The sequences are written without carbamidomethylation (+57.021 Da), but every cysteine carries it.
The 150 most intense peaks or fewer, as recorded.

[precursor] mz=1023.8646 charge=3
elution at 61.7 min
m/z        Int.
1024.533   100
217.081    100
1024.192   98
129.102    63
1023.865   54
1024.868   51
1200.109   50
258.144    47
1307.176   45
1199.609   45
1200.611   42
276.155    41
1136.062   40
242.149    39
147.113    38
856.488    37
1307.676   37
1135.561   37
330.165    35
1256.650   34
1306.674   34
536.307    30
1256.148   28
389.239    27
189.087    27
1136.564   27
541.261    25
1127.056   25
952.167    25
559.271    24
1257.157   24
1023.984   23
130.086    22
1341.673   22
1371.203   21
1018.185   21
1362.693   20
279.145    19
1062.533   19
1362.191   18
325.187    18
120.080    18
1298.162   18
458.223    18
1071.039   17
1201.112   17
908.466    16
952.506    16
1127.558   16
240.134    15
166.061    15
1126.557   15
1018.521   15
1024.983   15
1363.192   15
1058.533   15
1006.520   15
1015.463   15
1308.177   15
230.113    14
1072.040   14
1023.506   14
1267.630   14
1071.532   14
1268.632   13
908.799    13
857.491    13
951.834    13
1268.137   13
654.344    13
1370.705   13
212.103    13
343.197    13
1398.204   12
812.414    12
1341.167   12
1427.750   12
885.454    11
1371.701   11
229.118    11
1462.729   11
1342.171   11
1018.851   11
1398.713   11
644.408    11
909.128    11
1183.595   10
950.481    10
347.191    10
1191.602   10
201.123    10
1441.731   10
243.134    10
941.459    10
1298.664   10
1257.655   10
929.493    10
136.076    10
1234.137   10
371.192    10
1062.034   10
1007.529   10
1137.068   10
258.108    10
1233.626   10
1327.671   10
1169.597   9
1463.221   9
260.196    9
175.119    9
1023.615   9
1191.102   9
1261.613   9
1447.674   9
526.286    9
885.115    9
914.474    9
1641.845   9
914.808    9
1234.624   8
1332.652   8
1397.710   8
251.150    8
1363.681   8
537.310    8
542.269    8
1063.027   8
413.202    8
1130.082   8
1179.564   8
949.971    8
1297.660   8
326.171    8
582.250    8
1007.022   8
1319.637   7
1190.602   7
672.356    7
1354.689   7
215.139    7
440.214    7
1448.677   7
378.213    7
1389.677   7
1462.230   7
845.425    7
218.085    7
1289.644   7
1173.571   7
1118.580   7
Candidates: {"SEIQTLKEEIEQSLTKRDEFEFLEK": 0.99}
Mods: none; Molecular formula: C135H217N33O48; Calculated mass: 3068.5554 Da; Precursor mass error: +5.4 ppm; Bonds covered: 17 of 24; Protein: E3 ubiquitin/ISG15 ligase TRIM25 (TRIM25, Q14258); Protein positions: 286-310; Protein's organism: Homo sapiens; Observed mass: 3068.572 Da
Marked peaks: 147.11 = y1; 276.16 = y2; 389.24 = y3; 536.31 = y4; 812.41 = y6; 941.46 = y7; 1441.73 = y11; 1641.85 = y13; 949.97 = y15++; 1006.52 = y16++; 1071.04 = y17++; 1135.56 = y18++; 1199.61 = y19++; 1256.15 = y20++; 1306.67 = y21++; 1370.71 = y22++; 951.83 = y23+++; 217.08 = b2; 330.17 = b3; 458.22 = b4; 559.27 = b5; 672.36 = b6; 929.49 = b8; 1058.53 = b9; 1267.63 = b21++; 1341.17 = b22++; 1397.71 = b23++; 1462.23 = b24++; 129.10 = y1-H2O; 130.09 = y1-NH3; 258.14 = y2-H2O; 1062.03 = y17-H2O++; 1062.53 = y17-NH3++; 1126.56 = y18-H2O++; 1127.06 = y18-NH3++; 1190.60 = y19-H2O++; 1297.66 = y21-H2O++; 1298.16 = y21-NH3++; 1362.19 = y22-NH3++; 440.21 = b4-H2O; 541.26 = b5-H2O; 654.34 = b6-H2O; 1332.65 = b22-NH3++; 189.09 = a2; 1018.19 = prec-NH3+++; 201.12 = internal SL; 212.10 = internal QT-H2O; 215.14 = internal TL; 230.11 = internal QT; 242.15 = internal IQ; 243.13 = internal EI; 258.11 = internal EQ; 325.19 = internal IQT-H2O; 343.20 = internal IQT; 371.19 = internal EIQ; 120.08 = immonium F; 218.09 = b2 isotope; 537.31 = y4 isotope; 950.48 = y15++ isotope; 952.17 = y23+++ isotope; 952.51 = y23+++ 2nd isotope; 1007.02 = y16++ isotope; 1007.53 = y16++ 2nd isotope; 1018.52 = prec-NH3+++ isotope; 1018.85 = prec-NH3+++ 2nd isotope; 1063.03 = y17-NH3++ isotope; 1071.53 = y17++ isotope; 1072.04 = y17++ 2nd isotope; 1127.56 = y18-NH3++ isotope; 1136.06 = y18++ isotope; 1136.56 = y18++ 2nd isotope; 1137.07 = y18++ 3rd isotope; 1191.10 = y19-H2O++ isotope; 1191.60 = y19-H2O++ 2nd isotope; 1200.11 = y19++ isotope; 1200.61 = y19++ 2nd isotope; 1201.11 = y19++ 3rd isotope; 1256.65 = y20++ isotope; 1257.16 = y20++ 2nd isotope; 1257.66 = y20++ 3rd isotope; 1268.14 = b21++ isotope; 1268.63 = b21++ 2nd isotope; 1298.66 = y21-NH3++ isotope; 1307.18 = y21++ isotope; 1307.68 = y21++ 2nd isotope; 1308.18 = y21++ 3rd isotope; 1341.67 = b22++ isotope; 1342.17 = b22++ 2nd isotope; 1362.69 = y22-NH3++ isotope; 1363.19 = y22-NH3++ 2nd isotope; 1371.20 = y22++ isotope; 1371.70 = y22++ 2nd isotope; 1398.20 = b23++ isotope; 1398.71 = b23++ 2nd isotope; 1462.73 = b24++ isotope; 1463.22 = b24++ 2nd isotope

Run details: Origin (species): Homo sapiens. Sample details: clinical group: histologically normal; time: fetal; material: heart; extract: basic reversed-phase peptide fractionation; method: basic reversed-phase fractionation, LTQ Orbitrap Elite; fraction: 04. The protein sample was treated with trypsin for digestion. The spectra were recorded with HCD fragmentation.